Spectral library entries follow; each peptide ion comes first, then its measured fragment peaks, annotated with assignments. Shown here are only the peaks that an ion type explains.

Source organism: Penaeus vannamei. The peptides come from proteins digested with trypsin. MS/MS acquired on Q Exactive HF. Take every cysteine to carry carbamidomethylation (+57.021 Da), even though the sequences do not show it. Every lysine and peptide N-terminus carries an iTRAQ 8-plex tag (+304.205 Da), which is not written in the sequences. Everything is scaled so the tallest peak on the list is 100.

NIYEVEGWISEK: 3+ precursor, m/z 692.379
mass=102.055, height=9 "Imm-E";
mass=136.076, height=12 "Imm-Y";
mass=159.092, height=100 "Imm-W";
mass=201.124, height=5 "internal IS";
mass=216.113, height=8 "internal GW-CO";
mass=229.119, height=8 "internal EV";
mass=244.107, height=10 "internal GW";
mass=286.140, height=3 "internal VEG";
mass=293.112, height=5 "internal YE";
mass=419.253, height=18 "b1";
mass=451.314, height=39 "y1";
mass=504.342, height=7 "a2";
mass=532.337, height=28 "b2";
mass=562.349, height=4 "y2-H2O";
mass=580.359, height=16 "y2";
mass=649.374, height=3 "y3-H2O";
mass=667.390, height=74 "y3";
mass=695.401, height=16 "b3";
mass=780.475, height=21 "y4";
mass=796.452, height=4 "a4";
mass=824.443, height=46 "b4";
mass=895.516, height=3 "a5";
mass=923.510, height=21 "b5";
mass=1023.576, height=5 "y6";
mass=1024.564, height=3 "a6";
mass=1052.557, height=16 "b6";
mass=1109.574, height=45 "b7";
mass=1251.683, height=3 "y8";
mass=1267.664, height=7 "a8";
mass=1295.651, height=5 "b8"
Estimated confidence: secure

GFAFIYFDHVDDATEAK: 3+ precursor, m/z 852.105
mass=102.055, height=7 "Imm-E";
mass=110.071, height=100 "Imm-H";
mass=136.076, height=52 "Imm-Y";
mass=237.135, height=7 "internal HV";
mass=362.231, height=14 "b1";
mass=451.314, height=58 "y1";
mass=509.300, height=12 "b2";
mass=522.354, height=22 "y2";
mass=580.340, height=22 "b3";
mass=645.340, height=8 "y9^2+";
mass=651.404, height=8 "y3";
mass=701.859, height=22 "b9^2+";
mass=727.408, height=33 "b4";
mass=751.386, height=7 "b10^2+";
mass=752.449, height=13 "y4";
mass=823.482, height=27 "y5";
mass=840.491, height=32 "b5";
mass=866.422, height=15 "b12^2+";
mass=938.514, height=8 "y6";
mass=1003.556, height=14 "b6";
mass=1053.536, height=26 "y7";
mass=1152.604, height=10 "y8";
mass=1265.648, height=31 "b8"
Estimated confidence: secure

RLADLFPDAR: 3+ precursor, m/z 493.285
mass=112.087, height=3 "Imm-R-NH3";
mass=158.093, height=4 "y1-NH3";
mass=175.119, height=12 "y1";
mass=185.091, height=1 "internal PD-CO";
mass=213.087, height=13 "internal PD";
mass=229.129, height=6 "y2-NH3";
mass=229.620, height=3 "y4^2+";
mass=231.159, height=4 "b1^2+";
mass=246.156, height=100 "y2";
mass=284.123, height=2 "internal PDA";
mass=323.219, height=3 "b3^2+";
mass=360.155, height=3 "internal FPD";
mass=361.182, height=2 "y3";
mass=380.733, height=57 "b4^2+";
mass=437.274, height=17 "b5^2+";
mass=441.210, height=3 "y4-NH3";
mass=458.235, height=9 "y4";
mass=510.810, height=15 "b6^2+";
mass=557.368, height=3 "b2-NH3";
mass=605.304, height=4 "y5";
mass=616.849, height=16 "b8^2+";
mass=628.410, height=1 "b3-NH3";
mass=645.429, height=1 "b3";
mass=718.389, height=8 "y6";
mass=743.434, height=7 "b4-NH3";
mass=760.458, height=13 "b4";
mass=833.410, height=1 "y7";
mass=856.511, height=2 "b5-NH3";
mass=873.543, height=11 "b5";
mass=992.616, height=4 "a6";
mass=1020.610, height=5 "b6"
Estimated confidence: secure

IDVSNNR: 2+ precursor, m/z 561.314
mass=112.087, height=6 "Imm-R-NH3";
mass=158.092, height=6 "y1-NH3";
mass=175.119, height=22 "y1";
mass=202.082, height=2 "internal SN";
mass=272.134, height=12 "y2-NH3";
mass=289.159, height=4 "y2";
mass=305.209, height=10 "tag ion";
mass=386.175, height=5 "y3-NH3";
mass=390.299, height=7 "a1";
mass=403.208, height=4 "y3";
mass=418.294, height=29 "b1";
mass=473.211, height=5 "y4-NH3";
mass=490.234, height=20 "y4";
mass=533.321, height=51 "b2";
mass=552.309, height=9 "precursor-H2O^2+";
mass=552.804, height=12 "precursor-NH3^2+";
mass=571.300, height=3 "y5-H2O";
mass=572.282, height=7 "y5-NH3";
mass=589.305, height=100 "y5";
mass=632.387, height=10 "b3";
mass=686.318, height=2 "y6-H2O";
mass=687.305, height=6 "y6-NH3";
mass=701.414, height=4 "b4-H2O";
mass=704.332, height=53 "y6";
mass=719.416, height=4 "b4";
mass=833.468, height=5 "b5";
mass=947.501, height=5 "b6"
Estimated confidence: secure

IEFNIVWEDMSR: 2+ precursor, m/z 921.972
mass=159.091, height=27 "Imm-W";
mass=175.119, height=49 "y1";
mass=245.124, height=15 "y2-NH3";
mass=390.298, height=21 "a1";
mass=393.191, height=84 "y3";
mass=418.293, height=100 "b1";
mass=508.215, height=29 "y4";
mass=547.334, height=48 "b2";
mass=694.411, height=14 "b3";
mass=808.450, height=35 "b4";
mass=823.334, height=27 "y6";
mass=1020.600, height=19 "b6";
mass=1035.492, height=11 "y8";
mass=1149.524, height=19 "y9";
mass=1296.609, height=28 "y10";
mass=1425.643, height=53 "y11"
Estimated confidence: secure